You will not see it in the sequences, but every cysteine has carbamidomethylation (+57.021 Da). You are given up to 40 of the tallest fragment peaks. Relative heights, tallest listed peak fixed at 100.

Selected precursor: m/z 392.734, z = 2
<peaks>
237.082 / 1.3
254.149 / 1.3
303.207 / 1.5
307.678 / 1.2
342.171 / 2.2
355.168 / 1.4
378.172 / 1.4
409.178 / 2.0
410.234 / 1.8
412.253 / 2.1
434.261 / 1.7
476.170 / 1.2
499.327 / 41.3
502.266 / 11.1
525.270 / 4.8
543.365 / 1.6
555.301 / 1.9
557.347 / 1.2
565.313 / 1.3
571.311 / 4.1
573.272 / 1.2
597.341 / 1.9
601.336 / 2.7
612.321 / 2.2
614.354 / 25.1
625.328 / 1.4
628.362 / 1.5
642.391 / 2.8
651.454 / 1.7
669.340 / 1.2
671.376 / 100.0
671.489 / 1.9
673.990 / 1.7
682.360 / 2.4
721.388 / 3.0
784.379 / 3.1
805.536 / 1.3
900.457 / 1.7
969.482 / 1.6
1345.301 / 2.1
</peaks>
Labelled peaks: internal PVG = 254.149, y3 = 303.207, y6^2 = 307.678, y5 = 499.327, y6 = 614.354, y7 = 671.376
Ranking: {"IGDPVGVK": "98%"}
Chemical formula: C35H61N9O11 | Calculated mass: 783.4491 Da | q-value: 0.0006 | Measured neutral mass: 783.453 Da

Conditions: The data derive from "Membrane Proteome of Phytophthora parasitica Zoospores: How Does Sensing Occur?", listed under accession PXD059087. Sample: Phytophthora nicotianae. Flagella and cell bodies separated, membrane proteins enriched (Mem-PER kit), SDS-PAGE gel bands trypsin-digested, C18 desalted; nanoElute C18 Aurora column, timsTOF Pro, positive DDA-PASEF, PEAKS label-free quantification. Conditions of this sample: material: zoospore flagella membrane fraction; time: zoospore stage; medium: V8 liquid medium, then 2% water agar for 7 days, zoospores released in water; extract: membrane-enriched (Mem-PER), SDS-PAGE gel band in-gel tryptic digest. The proteins underwent trypsin digestion. Mass spectrometer: timsTOF Pro.